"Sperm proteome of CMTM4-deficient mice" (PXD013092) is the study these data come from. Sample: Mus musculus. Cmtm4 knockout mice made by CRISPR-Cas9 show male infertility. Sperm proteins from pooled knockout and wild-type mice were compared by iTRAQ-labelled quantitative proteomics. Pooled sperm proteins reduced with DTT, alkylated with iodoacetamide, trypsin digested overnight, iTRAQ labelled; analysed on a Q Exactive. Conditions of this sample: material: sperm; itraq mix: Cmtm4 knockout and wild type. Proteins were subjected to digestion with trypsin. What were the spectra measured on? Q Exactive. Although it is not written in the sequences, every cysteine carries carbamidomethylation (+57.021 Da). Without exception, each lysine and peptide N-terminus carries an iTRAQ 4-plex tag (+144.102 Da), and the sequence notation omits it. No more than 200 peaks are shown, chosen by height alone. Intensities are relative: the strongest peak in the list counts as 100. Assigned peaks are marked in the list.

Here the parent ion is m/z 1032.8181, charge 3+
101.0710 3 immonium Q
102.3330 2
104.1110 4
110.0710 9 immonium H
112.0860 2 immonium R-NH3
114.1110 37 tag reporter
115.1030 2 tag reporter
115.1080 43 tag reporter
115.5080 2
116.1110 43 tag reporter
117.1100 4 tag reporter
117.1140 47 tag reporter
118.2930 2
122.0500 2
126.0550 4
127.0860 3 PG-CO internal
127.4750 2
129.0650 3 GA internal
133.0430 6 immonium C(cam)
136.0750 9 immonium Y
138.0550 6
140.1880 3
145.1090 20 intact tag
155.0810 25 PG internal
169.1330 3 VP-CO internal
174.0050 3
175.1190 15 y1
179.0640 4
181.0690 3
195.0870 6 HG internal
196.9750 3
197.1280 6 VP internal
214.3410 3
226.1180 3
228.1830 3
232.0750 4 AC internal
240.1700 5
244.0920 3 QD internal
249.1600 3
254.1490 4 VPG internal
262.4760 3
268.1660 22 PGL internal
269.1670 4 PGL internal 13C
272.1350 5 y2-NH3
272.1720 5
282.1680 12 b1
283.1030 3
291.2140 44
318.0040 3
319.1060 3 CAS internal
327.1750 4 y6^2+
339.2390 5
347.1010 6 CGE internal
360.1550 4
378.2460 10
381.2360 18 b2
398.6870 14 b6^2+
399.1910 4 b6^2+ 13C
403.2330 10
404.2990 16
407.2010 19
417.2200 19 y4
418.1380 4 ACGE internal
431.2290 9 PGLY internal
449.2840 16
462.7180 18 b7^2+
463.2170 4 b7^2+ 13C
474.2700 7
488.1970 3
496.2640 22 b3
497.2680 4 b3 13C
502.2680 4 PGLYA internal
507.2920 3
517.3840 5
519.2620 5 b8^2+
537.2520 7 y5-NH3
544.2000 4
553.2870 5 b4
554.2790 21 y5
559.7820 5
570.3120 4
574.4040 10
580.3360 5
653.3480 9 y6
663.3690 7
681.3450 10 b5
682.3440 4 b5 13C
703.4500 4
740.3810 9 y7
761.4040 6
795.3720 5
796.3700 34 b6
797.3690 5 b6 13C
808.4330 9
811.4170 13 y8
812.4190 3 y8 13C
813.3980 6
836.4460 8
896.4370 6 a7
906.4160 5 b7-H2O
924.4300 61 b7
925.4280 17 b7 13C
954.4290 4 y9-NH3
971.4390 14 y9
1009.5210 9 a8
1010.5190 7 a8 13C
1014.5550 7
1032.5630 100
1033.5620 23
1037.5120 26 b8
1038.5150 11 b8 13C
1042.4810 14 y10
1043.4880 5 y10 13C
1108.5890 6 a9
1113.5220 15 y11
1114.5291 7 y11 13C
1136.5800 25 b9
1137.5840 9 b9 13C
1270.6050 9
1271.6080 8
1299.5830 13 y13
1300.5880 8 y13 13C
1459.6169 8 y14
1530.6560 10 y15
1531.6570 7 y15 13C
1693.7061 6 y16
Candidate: HVN[Deamidated]GQDQIVPGLYACGEAACASVHGANR
Estimated confidence: 99%
Molecular formula: C126[13C]3H202N41[15N]O43S2 | Precursor error: -3.2 ppm | Share of listed intensity explained: 67% | From protein: Succinate dehydrogenase [ubiquinone] flavoprotein subunit, mitochondrial (Sdha, Q8K2B3) | Residues whose order the peaks leave open: P10-L12, G16-E17, G25-N27